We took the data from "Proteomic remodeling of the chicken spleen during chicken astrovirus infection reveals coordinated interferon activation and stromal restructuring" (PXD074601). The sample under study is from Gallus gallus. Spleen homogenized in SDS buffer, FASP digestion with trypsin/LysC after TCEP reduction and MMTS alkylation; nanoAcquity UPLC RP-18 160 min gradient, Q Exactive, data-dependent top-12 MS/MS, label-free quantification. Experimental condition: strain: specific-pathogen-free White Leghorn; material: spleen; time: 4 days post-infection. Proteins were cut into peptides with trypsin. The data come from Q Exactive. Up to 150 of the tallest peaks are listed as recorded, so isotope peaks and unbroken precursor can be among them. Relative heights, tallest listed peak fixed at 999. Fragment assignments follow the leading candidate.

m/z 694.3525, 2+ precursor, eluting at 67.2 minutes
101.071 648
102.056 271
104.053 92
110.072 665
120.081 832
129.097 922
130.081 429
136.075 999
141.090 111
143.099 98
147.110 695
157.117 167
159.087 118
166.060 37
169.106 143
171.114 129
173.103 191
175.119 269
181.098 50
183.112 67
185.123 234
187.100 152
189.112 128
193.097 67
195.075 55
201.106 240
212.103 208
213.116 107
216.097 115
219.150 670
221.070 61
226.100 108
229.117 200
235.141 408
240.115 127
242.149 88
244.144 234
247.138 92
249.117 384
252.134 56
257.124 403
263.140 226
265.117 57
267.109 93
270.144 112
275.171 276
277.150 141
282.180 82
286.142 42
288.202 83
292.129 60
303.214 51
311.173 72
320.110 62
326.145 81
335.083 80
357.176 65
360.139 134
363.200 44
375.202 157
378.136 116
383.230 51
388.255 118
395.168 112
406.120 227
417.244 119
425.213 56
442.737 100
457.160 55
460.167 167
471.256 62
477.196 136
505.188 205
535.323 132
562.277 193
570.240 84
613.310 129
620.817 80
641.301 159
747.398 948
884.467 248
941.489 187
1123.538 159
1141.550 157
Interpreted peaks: y1 at 147.110, y3 at 275.171, y4 at 388.255, y5 at 535.323, y7 at 747.398, y8 at 884.467, y8(2+) at 442.737, y10 at 1141.550, y11(2+) at 620.817, b3 at 375.202, b5 at 641.301, y10-H2O at 1123.538, y10-H2O(2+) at 562.277, a2 at 219.150, a5 at 613.310, LGA internal at 242.149, VQE internal at 357.176, QEH internal at 395.168, Imm-Q at 101.071, Imm-E at 102.056, Imm-H at 110.072, Imm-F at 120.081
Potential peptides:
1) FVQEHPDFLGAK (99%)
Modified residues: none | Calculated monoisotopic mass: 1386.6932 Da | Error: -2.0 ppm | Cleavages seen: 9 of 11 | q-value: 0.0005 | Measured neutral mass: 1386.690 Da | Order not fixed by the main ion series: P6-D7, G10-A11